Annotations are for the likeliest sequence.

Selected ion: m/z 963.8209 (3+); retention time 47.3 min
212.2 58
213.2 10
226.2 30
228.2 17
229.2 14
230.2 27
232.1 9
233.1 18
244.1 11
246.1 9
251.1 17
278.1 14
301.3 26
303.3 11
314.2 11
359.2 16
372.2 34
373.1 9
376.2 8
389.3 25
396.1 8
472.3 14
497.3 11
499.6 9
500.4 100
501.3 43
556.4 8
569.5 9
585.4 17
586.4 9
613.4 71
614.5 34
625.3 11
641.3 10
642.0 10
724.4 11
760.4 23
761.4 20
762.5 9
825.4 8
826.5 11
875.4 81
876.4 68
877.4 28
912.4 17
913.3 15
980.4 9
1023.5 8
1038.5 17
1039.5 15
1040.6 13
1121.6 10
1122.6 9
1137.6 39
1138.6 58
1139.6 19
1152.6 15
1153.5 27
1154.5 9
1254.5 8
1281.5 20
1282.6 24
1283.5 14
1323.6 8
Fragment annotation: 232.1 = y2 | 303.3 = y3 | 497.3 = y5 | 625.3 = y6 | 724.4 = y7 | 825.4 = y8 | 912.4 = y9 | 1040.6 = y10 | 1137.6 = y11 | 569.5 = y11(2+) | 499.6 = y14(3+) | 301.3 = b1 | 372.2 = b2 | 500.4 = b3 | 613.4 = b4 | 760.4 = b5 | 875.4 = b6 | 1038.5 = b7 | 1152.6 = b8 | 1281.5 = b9 | 1023.5 = y10-NH3 | 472.3 = a3 | 585.4 = a4 | 373.1 = b2 iso1 | 501.3 = b3 iso1 | 614.5 = b4 iso1
First choice: (tmt)-AAQIFDYNEIPNFPQSTVQGHAGR 99%
Modified residues: a TMT 6/10/11-plex tag on the N-terminus | Calculated mass: 2888.4408 Da | Precursor error: +0.0 ppm | Matched intensity: 49% | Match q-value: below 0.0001 | Neutral mass: 2888.441 Da | Order taken from the database: P11-F13, G20-H21, G23-R24

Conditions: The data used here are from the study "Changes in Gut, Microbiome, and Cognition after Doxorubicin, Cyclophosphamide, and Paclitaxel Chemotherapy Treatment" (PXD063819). Material from Mus musculus was analysed. Protease: trypsin. Instrument for these spectra: Orbitrap Eclipse. Fragment m/z values are accurate only to about 0.5.